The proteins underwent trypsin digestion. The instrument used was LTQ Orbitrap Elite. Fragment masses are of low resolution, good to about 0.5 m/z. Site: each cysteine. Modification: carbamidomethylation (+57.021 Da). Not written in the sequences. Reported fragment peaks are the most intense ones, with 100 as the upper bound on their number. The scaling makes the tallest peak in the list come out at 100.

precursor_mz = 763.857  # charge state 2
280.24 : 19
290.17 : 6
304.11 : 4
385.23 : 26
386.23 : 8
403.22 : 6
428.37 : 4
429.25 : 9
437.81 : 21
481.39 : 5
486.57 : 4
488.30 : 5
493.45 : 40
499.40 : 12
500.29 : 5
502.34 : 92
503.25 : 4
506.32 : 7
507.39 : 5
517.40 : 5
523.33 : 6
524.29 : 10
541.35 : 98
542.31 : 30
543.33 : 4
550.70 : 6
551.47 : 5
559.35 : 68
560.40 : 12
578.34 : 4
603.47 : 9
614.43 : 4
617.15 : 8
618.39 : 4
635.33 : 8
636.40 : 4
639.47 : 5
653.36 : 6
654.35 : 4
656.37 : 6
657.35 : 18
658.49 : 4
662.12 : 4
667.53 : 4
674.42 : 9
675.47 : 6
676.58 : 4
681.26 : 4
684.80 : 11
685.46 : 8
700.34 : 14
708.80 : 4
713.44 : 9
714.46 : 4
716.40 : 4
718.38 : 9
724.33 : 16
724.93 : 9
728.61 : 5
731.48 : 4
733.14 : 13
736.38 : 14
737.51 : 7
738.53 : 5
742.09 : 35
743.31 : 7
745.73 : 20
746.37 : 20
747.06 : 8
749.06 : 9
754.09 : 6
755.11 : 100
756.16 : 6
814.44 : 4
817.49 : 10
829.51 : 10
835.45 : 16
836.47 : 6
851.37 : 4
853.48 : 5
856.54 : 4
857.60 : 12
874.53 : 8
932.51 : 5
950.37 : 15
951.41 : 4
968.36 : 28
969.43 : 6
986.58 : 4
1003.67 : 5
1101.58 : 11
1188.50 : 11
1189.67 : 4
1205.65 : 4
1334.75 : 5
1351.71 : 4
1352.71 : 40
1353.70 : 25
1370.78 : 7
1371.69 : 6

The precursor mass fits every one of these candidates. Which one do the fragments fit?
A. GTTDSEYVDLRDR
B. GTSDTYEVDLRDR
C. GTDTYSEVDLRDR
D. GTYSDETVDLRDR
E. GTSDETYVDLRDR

GTYSDETVDLRDR, option D.

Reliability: 99%
Peak assignments:
  290.17 y2
  559.35 y4
  674.42 y5
  874.53 y7
  437.81 y7^2+
  1003.67 y8
  502.34 y8^2+
  1205.65 y10
  603.47 y10^2+
  684.80 y11^2+
  524.29 b5
  653.36 b6
  853.48 b8
  968.36 b9
  1352.71 b12
  541.35 y4-H2O
  656.37 y5-H2O
  657.35 y5-NH3
  856.54 y7-H2O
  986.58 y8-NH3
  493.45 y8-H2O^2+
  1101.58 y9-NH3
  1188.50 y10-NH3
  1351.71 y11-NH3
  304.11 b3-H2O
  506.32 b5-H2O
  635.33 b6-H2O
  736.38 b7-H2O
  835.45 b8-H2O
  950.37 b9-H2O
  1334.75 b12-H2O
  755.11 precursor-H2O^2+
  542.31 y4-H2O isotope
  560.40 y4 isotope
  636.40 b6-H2O isotope
  658.49 y5-NH3 isotope
  675.47 y5 isotope
  737.51 b7-H2O isotope
  836.47 b8-H2O isotope
  951.41 b9-H2O isotope
  969.43 b9 isotope
  1189.67 y10-NH3 isotope
  1353.70 b12 isotope